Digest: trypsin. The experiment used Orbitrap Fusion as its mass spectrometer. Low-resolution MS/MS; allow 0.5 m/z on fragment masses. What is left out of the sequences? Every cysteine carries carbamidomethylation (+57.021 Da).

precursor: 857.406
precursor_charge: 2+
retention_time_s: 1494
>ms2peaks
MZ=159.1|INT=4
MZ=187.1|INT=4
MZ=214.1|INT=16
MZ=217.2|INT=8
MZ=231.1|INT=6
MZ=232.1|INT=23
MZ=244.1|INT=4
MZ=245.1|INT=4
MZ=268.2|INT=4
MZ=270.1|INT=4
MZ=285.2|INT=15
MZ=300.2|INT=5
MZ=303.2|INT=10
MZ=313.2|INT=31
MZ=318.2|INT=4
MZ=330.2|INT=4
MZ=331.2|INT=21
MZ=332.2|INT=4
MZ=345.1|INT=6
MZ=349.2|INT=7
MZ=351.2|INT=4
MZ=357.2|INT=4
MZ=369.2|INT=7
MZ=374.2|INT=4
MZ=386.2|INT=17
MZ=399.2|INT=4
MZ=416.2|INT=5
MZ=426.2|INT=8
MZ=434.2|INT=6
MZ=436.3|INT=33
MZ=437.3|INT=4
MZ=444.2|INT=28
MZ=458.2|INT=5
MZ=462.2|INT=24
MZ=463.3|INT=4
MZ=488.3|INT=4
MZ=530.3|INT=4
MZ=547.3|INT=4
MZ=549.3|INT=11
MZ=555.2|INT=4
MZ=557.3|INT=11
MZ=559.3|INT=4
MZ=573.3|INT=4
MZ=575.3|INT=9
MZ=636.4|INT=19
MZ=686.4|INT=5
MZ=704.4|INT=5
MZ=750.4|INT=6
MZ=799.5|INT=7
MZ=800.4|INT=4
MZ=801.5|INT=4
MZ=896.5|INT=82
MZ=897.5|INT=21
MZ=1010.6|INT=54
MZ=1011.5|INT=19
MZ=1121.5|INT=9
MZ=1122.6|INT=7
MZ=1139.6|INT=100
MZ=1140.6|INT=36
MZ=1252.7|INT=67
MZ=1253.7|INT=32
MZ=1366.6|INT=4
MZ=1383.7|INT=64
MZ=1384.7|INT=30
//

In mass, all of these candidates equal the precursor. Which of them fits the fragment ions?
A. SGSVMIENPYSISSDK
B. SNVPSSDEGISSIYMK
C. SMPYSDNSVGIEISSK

Choice A, SGSVMIENPYSISSDK. b and y ions that find a matching peak: 15 for A, 0 for B and 1 for C.

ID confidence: 0.99
Identified fragments:
b3-H2O 214.1
b3 232.1
y2-H2O 244.1
a4 303.2
b4-H2O 313.2
b4 331.2
y3 349.2
a5 434.2
y4 436.3
y4+i 437.3
b5-H2O 444.2
b5 462.2
b5+i 463.3
a6 547.3
y5 549.3
b6-H2O 557.3
b6 575.3
y6 636.4
b7-H2O 686.4
b7 704.4
y7 799.5
y8 896.5
y9 1010.6
y9+i 1011.5
y10-H2O 1121.5
y10 1139.6
y10+i 1140.6
y11 1252.7
y11+i 1253.7
y12-NH3 1366.6
y12 1383.7
y12+i 1384.7